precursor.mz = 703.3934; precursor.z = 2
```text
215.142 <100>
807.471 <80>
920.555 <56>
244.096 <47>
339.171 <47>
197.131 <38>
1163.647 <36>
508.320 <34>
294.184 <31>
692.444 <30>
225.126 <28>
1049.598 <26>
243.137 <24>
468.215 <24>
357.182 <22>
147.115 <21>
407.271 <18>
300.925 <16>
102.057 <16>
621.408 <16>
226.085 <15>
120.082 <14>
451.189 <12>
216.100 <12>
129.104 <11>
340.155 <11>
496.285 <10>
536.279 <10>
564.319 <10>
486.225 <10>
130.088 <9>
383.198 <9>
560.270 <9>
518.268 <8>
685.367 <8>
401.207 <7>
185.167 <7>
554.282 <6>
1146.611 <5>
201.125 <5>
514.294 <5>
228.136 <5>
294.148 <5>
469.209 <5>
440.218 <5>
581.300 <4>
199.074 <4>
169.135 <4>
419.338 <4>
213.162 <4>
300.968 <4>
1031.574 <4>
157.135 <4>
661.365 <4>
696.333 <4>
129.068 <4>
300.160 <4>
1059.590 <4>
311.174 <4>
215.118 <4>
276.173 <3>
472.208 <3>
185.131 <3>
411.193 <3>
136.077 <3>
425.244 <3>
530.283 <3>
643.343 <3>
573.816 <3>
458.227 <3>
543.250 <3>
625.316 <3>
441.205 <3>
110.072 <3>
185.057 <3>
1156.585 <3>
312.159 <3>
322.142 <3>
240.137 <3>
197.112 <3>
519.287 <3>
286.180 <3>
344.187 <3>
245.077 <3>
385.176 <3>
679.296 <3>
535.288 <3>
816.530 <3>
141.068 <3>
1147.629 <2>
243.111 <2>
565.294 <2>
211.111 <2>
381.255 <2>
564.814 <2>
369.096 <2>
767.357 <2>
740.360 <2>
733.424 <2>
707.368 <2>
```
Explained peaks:
147.115,y1
294.184,y2
407.271,y3
508.320,y4
621.408,y5
692.444,y6
807.471,y7
920.555,y8
1049.598,y9
1163.647,y10
243.137,b2
357.182,b3
486.225,b4
129.104,y1-H2O
130.088,y1-NH3
276.173,y2-H2O
1146.611,y10-NH3
573.816,y10-NH3(2+)
225.126,b2-H2O
339.171,b3-H2O
340.155,b3-NH3
468.215,b4-H2O
581.300,b5-H2O
696.333,b6-H2O
102.057,a1
215.142,a2
458.227,a4
157.135,internal AL-CO
185.131,internal AL
216.100,internal NE-CO
226.085,internal NE-H2O
228.136,internal LN
244.096,internal NE
286.180,internal ALT
300.160,internal LDA
401.207,internal DALT
472.208,internal NELD
120.082,imm(F)
Peptide candidates: {"ELNELDALTLFK": "99%"}
PTMs: none | Calculated monoisotopic mass: 1404.7500 Da | Mass error: +15.8 ppm | Explained intensity: 72% | Backbone bonds with an ion: 10 of 11 | Protein: isochorismate synthase (RAK27_10685, A0AAW9JWX6) | Residues: 29-40 | Measured neutral mass: 1404.772 Da | Order not fixed by the main ion series: E1-L2

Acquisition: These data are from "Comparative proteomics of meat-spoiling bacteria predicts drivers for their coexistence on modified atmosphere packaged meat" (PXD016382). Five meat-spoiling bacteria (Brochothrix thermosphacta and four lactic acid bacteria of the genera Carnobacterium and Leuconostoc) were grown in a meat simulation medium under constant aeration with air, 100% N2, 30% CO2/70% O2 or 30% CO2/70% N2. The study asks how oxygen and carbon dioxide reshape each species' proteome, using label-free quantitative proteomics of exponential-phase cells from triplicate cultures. Sample conditions: material: bacterial cells; medium: meat simulation medium; time: exponential growth phase. enzyme=trypsin. MS/MS on Q Exactive HF-X, fragmentation by HCD.